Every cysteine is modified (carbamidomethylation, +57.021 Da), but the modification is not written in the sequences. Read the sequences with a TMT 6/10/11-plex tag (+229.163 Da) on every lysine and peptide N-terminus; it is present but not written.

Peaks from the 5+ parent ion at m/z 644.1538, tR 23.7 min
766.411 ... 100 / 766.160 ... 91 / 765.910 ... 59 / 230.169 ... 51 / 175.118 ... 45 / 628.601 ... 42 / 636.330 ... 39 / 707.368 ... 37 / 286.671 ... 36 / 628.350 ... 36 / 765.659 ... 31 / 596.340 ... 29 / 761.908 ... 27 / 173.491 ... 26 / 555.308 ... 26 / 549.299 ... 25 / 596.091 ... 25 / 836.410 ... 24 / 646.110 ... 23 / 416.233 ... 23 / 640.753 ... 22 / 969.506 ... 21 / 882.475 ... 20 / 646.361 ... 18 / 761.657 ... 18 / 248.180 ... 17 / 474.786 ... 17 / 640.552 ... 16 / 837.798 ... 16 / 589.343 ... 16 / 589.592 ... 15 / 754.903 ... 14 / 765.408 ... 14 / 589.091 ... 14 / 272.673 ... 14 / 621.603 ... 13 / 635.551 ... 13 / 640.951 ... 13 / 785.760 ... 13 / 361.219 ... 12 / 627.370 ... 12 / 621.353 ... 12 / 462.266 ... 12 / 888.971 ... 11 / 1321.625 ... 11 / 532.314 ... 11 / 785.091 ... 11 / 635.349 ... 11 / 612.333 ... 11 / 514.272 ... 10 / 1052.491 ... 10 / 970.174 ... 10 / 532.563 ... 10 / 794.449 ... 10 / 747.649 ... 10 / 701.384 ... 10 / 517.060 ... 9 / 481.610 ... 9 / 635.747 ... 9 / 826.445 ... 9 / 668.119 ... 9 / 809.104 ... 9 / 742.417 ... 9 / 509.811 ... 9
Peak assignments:
- y1, 175.118
- y3, 361.219
- y4, 462.266
- y5, 549.299
- y6, 636.330
- y7, 707.368
- y8, 836.410
- y10, 1052.491
- y13, 1321.625
- y20+++, 826.445
- y22+++, 882.475
- b2, 416.233
- b3++, 286.671
- b8++, 514.272
- b17+++, 794.449
- b3-NH3, 555.308
- precursor-H2O^5, 640.552
- precursor-NH3^5, 640.753
- intact tag, 230.169
- precursor-NH3^5 isotope, 640.951
Peptide call: ADRPATGEGKPKPATSEEASSTSVR (prob. 99%)
Mods: only the fixed ones | Matched intensity: 33% | Cleavages seen: 13 of 24 | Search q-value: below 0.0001 | Measured neutral mass: 3215.733 Da | Stretches of unproven order: A1-D2, P4-A5, T6-E8, G9-K12, P13-T15, S16-E17, S23-V24

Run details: The sample derives from Sus scrofa domesticus. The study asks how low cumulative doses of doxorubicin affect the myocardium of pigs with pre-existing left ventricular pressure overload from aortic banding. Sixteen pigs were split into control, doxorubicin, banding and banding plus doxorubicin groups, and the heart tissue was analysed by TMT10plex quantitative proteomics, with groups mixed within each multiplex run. Recorded for this sample: strain: Large White; material: myocardial tissue. The peptides result from digestion with trypsin. Instrument: Orbitrap Fusion, HCD.